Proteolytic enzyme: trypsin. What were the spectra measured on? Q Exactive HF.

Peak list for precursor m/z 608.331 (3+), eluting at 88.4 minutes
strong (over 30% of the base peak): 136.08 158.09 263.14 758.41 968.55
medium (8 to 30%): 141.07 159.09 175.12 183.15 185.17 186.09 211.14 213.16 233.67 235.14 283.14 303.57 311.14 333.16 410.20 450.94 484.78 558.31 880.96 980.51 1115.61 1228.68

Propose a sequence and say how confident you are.
NAFYVLFPIWFHLR
Reliability: 99%

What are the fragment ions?
136.08 = imm Y, 158.09 = a2, 159.09 = imm W, 175.12 = y1, 183.15 = internal-PI-CO, 185.17 = internal-VL-CO, 186.09 = b2, 211.14 = internal-PI, 213.16 = internal-VL, 235.14 = internal-YV-CO, 263.14 = internal-YV, 283.14 = internal-FY-CO, 311.14 = internal-FY, 333.16 = b3, 410.20 = internal-FYV, 484.78 = y7(2+), 558.31 = y8(2+), 758.41 = y5, 968.55 = y7, 1115.61 = y8

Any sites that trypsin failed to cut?
Missed sites: 0.

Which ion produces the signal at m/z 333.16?
The ion observed at m/z 333.16 is b3. It represents the first 3 residues (NAF), charge 1+.

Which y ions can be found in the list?
y1, y5, y7 and y8.